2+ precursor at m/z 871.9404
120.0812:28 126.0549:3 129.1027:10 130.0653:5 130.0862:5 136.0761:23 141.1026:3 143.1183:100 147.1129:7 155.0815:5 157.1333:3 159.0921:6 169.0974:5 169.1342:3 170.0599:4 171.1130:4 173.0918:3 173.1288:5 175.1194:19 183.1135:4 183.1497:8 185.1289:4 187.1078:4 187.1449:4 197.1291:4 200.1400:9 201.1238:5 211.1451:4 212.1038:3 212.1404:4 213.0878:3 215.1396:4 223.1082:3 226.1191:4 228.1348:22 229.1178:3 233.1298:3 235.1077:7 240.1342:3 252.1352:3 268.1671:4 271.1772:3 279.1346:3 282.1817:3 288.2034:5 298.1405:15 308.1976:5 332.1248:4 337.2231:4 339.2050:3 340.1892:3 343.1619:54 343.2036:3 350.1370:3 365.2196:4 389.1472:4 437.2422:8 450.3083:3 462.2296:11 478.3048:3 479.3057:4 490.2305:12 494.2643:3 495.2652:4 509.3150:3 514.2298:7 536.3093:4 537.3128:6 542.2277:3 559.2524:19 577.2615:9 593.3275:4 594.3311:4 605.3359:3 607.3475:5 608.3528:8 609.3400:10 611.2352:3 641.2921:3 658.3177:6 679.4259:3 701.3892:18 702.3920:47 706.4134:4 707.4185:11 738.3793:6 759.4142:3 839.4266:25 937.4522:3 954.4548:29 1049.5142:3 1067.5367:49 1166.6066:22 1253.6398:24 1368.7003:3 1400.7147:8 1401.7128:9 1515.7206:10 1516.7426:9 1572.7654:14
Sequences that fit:
1. (cam)-LGDFSVIDTEFSSIR (0.90)
Mods: carbamidomethylation on the N-terminus; Molecular formula: C77H119N19O27; Error: +8.0 ppm; Share of listed intensity explained: 58%; Backbone bonds with an ion: 12 of 14; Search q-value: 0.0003
Annotation: 120.0812 = F immonium | 143.1183 = a1 | 169.0974 = internal SV-18 | 171.1130 = b1 | 173.1288 = internal SI-28 | 175.1194 = y1 | 183.1135 = internal SI-18 | 187.1078 = internal SV | 200.1400 = a2 | 201.1238 = internal SI | 228.1348 = b2 | 229.1178 = internal ID | 235.1077 = internal FS | 271.1772 = y2-17 | 288.2034 = y2 | 332.1248 = internal DFS-18 | 343.1619 = b3 | 350.1370 = internal DFS | 490.2305 = b4 | 559.2524 = b5-18 | 577.2615 = b5 | 609.3400 = y5 | 658.3177 = b6-18 | 738.3793 = y6 | 839.4266 = y7 | 954.4548 = y8 | 1067.5367 = y9 | 1166.6066 = y10 | 1253.6398 = y11 | 1400.7147 = y12 | 1401.7128 = y12 M+1 | 1572.7654 = y14

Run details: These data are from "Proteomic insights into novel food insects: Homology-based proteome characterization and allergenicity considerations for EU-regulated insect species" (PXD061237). Experimental condition: material: dried whole insect powder. Protease used: trypsin. Measured on Q Exactive HF.